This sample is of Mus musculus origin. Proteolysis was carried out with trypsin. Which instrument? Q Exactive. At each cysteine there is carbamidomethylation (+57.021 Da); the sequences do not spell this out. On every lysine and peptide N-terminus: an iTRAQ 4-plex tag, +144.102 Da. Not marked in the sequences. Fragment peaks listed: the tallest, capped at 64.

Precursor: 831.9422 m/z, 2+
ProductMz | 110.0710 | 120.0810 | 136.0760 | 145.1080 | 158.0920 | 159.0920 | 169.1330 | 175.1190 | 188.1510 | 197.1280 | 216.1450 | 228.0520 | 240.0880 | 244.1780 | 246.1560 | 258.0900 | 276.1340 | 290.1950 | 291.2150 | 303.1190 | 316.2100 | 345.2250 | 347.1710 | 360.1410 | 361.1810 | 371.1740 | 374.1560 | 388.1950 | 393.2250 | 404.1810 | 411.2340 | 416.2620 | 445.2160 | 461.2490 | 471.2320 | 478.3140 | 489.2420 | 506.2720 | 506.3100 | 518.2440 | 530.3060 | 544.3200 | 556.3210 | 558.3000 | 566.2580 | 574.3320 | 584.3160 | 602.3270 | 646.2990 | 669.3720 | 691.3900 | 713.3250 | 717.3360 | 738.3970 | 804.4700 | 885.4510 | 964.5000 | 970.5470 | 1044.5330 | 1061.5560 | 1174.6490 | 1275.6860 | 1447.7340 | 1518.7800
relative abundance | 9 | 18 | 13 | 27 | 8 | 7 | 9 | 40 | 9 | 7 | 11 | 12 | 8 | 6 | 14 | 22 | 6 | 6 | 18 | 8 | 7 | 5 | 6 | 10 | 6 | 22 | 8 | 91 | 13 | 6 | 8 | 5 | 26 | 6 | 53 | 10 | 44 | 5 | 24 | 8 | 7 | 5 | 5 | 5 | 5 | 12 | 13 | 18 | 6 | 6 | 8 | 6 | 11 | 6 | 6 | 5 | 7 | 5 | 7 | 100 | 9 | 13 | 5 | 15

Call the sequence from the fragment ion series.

The precursor at m/z 831.9422 with charge 2+ has a neutral mass of 1661.870 Da.

y ions read from the C-terminal end; the starting point is water plus a proton (19.018):
y1 175.1190: +156.1012 = R
y2 246.1560: +71.0370 = A
y3 345.2250: +99.0690 = V
y4 416.2620: +71.0370 = A
y5 544.3200: +128.0580 = Q
y6 691.3900: +147.0700 = F
y7 804.4700: +113.0800 = L/I
y8 964.5000: +160.0300 = C(+57.02)
y9 1061.5560: +97.0560 = P
y10 1174.6490: +113.0930 = L/I
y11 1275.6860: +101.0370 = T
y13 1447.7340: +172.0480 = a gap that fits D + G (order open)
MH+ minus the last y ion: 215.14 = A with the terminal +144.10

b series, N-terminal end first, starting from the mass of a proton (1.007):
b1 216.1450: +215.1377 = A with the terminal +144.10
b3 388.1950: +172.0500 = a gap that fits D + G (order open)
b4 489.2420: +101.0470 = T
b5 602.3270: +113.0850 = L/I

Partial sequence: A<172.0500>TLPCLFQAVAR. Each L may be isoleucine.

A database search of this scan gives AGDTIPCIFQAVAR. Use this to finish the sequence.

The gap of 172.0500 is GD, calculated 172.048.
Whole peptide: calculated 1661.868 Da, measured 1661.870.

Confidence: 0.99
Labelled peaks: F immonium at 120.0810, cleaved tag at 145.1080, y1-NH3 at 158.0920, y1 at 175.1190, a1 at 188.1510, b1 at 216.1450, y2 at 246.1560, internal-PC at 258.0900, internal-FQ at 276.1340, y3 at 345.2250, internal-FQA at 347.1710, internal-IPC at 371.1740, b3 at 388.1950, y4 at 416.2620, a4 at 461.2490, b4-H2O at 471.2320, b4 at 489.2420, internal-PCIF at 518.2440, y5 at 544.3200, a5 at 574.3320, b5-H2O at 584.3160, b5 at 602.3270, internal-PCIFQ at 646.2990, y6 at 691.3900, internal-PCIFQA at 717.3360, y7 at 804.4700, y8 at 964.5000, y9-NH3 at 1044.5330, y9 at 1061.5560, y10 at 1174.6490, y11 at 1275.6860, y13 at 1447.7340